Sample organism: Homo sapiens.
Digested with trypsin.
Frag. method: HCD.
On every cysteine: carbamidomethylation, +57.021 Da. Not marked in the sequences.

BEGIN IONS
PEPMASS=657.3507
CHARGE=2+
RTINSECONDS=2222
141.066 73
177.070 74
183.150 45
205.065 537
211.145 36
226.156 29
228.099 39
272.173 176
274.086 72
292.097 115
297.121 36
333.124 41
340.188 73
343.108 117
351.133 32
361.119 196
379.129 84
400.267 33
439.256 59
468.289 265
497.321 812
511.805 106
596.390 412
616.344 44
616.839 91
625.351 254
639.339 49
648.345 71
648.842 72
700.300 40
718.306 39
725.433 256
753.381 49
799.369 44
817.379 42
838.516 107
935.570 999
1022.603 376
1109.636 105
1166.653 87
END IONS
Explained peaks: 272.173 [y2]; 400.267 [y3]; 497.321 [y4]; 596.390 [y5]; 725.433 [y6]; 838.516 [y7]; 935.570 [y8]; 468.289 [y8++]; 1022.603 [y9]; 511.805 [y9++]; 1109.636 [y10]; 1166.653 [y11]; 205.065 [b2]; 292.097 [b3]; 379.129 [b4]; 718.306 [b7]; 817.379 [b8]; 141.066 [b2-CH4SO]; 228.099 [b3-CH4SO]; 274.086 [b3-H2O]; 361.119 [b4-H2O]; 700.300 [b7-H2O]; 753.381 [b8-CH4SO]; 799.369 [b8-H2O]; 177.070 [a2]; 351.133 [a4]; 625.351 [prec-CH4SO++]; 648.345 [prec-H2O++]; 648.842 [prec-NH3++]; 183.150 [int PL-CO]; 211.145 [int PL]; 226.156 [int PK]; 340.188 [int PLE]; 439.256 [int PLEV]
Sequence: M(+15.99)GSSPLEVPKPR
Conf.: very high
From protein: Phosphatidylinositol-3,5-bisphosphate 3-phosphatase MTMR14 (MTMR14, Q8NCE2) | Protein positions: 527-538 | Species: Homo sapiens | Observed mass: 1312.687 Da